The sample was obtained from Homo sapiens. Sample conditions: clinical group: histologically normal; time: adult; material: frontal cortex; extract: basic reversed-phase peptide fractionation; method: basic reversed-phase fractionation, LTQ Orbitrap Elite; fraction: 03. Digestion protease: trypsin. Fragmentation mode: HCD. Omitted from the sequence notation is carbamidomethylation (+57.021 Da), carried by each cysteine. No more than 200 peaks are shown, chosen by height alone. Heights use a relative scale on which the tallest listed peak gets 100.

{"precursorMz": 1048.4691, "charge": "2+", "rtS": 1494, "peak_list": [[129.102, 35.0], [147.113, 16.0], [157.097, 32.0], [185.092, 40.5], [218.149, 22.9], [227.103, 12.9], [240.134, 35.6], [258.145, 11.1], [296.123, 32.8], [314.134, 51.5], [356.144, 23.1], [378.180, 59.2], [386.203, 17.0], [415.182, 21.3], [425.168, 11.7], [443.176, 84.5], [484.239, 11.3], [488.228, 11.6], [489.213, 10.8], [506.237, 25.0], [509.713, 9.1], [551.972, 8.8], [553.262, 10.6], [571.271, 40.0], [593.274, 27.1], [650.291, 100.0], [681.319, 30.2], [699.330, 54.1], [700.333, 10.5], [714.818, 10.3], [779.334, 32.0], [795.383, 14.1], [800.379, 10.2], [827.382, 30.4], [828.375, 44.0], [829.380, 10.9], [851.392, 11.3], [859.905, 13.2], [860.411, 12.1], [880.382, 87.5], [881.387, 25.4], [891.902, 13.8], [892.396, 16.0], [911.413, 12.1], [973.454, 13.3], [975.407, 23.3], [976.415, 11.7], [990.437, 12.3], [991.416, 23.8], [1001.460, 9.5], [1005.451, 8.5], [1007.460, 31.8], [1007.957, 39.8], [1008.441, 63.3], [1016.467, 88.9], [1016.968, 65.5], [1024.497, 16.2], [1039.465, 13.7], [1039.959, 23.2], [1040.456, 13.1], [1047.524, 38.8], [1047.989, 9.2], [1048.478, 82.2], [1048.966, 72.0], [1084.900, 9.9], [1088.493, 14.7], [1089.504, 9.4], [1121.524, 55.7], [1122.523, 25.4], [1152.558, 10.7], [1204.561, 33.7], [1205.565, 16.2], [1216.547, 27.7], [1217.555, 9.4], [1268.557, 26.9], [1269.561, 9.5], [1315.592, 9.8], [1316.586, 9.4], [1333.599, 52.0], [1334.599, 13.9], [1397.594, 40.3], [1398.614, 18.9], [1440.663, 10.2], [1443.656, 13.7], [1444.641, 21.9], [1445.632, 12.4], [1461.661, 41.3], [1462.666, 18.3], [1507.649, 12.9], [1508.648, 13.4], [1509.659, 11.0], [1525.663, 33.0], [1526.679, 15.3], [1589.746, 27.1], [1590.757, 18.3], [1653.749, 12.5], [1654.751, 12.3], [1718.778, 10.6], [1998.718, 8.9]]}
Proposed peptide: SPEEKQEM[+15.9949]LQTEGSQCAK
Conf.: 0.99
PTMs: oxidation on M8; Molecular formula: C83H138N24O35S2; Calculated mass: 2094.9198 Da; Bond coverage: 16 of 17; Protein: V-type proton ATPase subunit H (ATP6V1H, Q9UI12); Location: 58-75; Observed mass: 2094.924 Da; Residues whose order the peaks leave open: S1-P2
Peak identities: 650.29 y6 | 1016.47 prec-CH4SO^2 | 880.38 y8 | 443.18 b4 | 1016.97 prec-CH4SO^2 isotope | 1008.44 y9 | 378.18 y3 | 1121.52 y10 | 699.33 b6 | 1333.60 y12-CH4SO | 314.13 b3 | 828.38 b7 | 1461.66 y13-CH4SO | 185.09 b2 | 1397.59 y12 | 571.27 b5 | 240.13 int. EK-H2O | 129.10 y1-H2O | 1204.56 y11-CH4SO | 1525.66 y13 | 296.12 b3-H2O | 157.10 a2 | 779.33 y7 | 827.38 y14^2 | 681.32 b6-H2O | 1216.55 b10 | 593.27 y5 | 1268.56 y11 | 881.39 y8 isotope | 1122.52 y10 isotope | 506.24 y4 | 991.42 y9-NH3 | 975.41 b8 | 1039.96 prec-NH3^2 | 356.14 int. PEE | 218.15 y2 | 415.18 a4 | 1462.67 y13-CH4SO isotope | 386.20 int. EKQ | 1205.57 y11-CH4SO isotope | 1024.50 b9-CH4SO | 147.11 y1 | 892.40 y15^2 isotope | 1526.68 y13 isotope | 1088.49 b9 | 795.38 y14-CH4SO^2 | 1334.60 y12-CH4SO isotope | 891.90 y15^2 | 1039.47 prec-H2O^2 | 1508.65 y13-H2O isotope | 859.91 y15-CH4SO^2 | 1040.46 prec-NH3^2 isotope | 227.10 int. PE | 1507.65 y13-H2O | 1653.75 y14 | 990.44 y9-H2O | 1654.75 b15-CH4SO | 911.41 b8-CH4SO | 860.41 y15-CH4SO^2 isotope | 976.42 b8 isotope | 425.17 b4-H2O | 488.23 y4-H2O | 484.24 int. PEEK | 258.15 int. EK | 1509.66 y13-H2O 2nd isotope | 829.38 b7 isotope | 489.21 y4-NH3 | 1152.56 b10-CH4SO | 553.26 b5-H2O | 700.33 b6 isotope | 714.82 b12-H2O^2 | 800.38 a7 | 1269.56 y11 isotope | 1217.56 b10 isotope | 1089.50 b9 isotope